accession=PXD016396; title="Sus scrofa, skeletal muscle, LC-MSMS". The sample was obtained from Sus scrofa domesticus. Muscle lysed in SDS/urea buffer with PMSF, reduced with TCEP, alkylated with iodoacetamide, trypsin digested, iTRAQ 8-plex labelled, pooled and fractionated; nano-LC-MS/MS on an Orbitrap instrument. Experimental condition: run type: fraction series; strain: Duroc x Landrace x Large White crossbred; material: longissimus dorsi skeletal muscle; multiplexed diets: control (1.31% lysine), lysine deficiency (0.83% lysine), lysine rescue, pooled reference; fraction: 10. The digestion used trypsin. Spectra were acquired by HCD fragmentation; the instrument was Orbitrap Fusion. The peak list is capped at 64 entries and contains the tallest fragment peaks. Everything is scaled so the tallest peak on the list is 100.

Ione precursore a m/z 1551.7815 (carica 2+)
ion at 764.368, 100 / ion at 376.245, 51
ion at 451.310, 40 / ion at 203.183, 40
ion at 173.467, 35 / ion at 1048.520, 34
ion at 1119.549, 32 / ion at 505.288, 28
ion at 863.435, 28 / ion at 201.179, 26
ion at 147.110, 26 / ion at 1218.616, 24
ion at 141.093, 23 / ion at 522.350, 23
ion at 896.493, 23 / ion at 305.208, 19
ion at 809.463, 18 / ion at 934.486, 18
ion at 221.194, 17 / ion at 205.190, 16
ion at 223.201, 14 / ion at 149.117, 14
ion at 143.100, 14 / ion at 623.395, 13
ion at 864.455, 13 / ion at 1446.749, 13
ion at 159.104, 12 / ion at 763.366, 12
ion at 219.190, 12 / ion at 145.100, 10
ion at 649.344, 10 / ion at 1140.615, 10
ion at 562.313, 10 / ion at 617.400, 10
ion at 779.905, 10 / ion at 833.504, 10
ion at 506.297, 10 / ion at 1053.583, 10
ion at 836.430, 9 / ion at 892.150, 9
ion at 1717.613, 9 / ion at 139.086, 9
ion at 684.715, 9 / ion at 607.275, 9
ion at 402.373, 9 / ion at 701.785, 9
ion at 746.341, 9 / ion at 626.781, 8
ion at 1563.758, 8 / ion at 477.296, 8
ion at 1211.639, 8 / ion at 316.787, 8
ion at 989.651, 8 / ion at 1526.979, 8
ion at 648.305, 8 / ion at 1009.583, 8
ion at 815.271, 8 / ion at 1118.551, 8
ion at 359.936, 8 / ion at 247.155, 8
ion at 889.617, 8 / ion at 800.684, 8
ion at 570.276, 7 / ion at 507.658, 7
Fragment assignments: 451.310 (y1 +K[iTRAQ8plex]), 522.350 (y2 +A), 623.395 (y3 +T), 809.463 (y5 +GE), 896.493 (y6 +S), 1009.583 (y7 +L), 1140.615 (y8 +M), 376.245 (b1 +[iTRAQ8plex]-A), 505.288 (b2 +E), 562.313 (b3 +G), 649.344 (b4 +S), 764.368 (b5 +D), 863.435 (b6 +V), 934.486 (b7 +A), 1048.520 (b8 +N), 1119.549 (b9 +A), 1218.616 (b10 +V), 1446.749 (b12 +LD), 477.296 (a2), 305.208 (intact tag)
Putative IDs:
* [iTRAQ8plex]-AEGSDVANAVLDGADC[Carbamidomethyl]IMLSGETAK[iTRAQ8plex] 0.99
Modifications: an iTRAQ 8-plex tag on the N-terminus, carbamidomethylation on C16 and an iTRAQ 8-plex tag on K25; Molecular formula: C115[13C]14H216N34[15N]2O47S2; Precursor error: +0.5 ppm; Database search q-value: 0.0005; Neutral mass: 3101.548 Da; Order taken from the database: L11-D12, G13-I17, G21-E22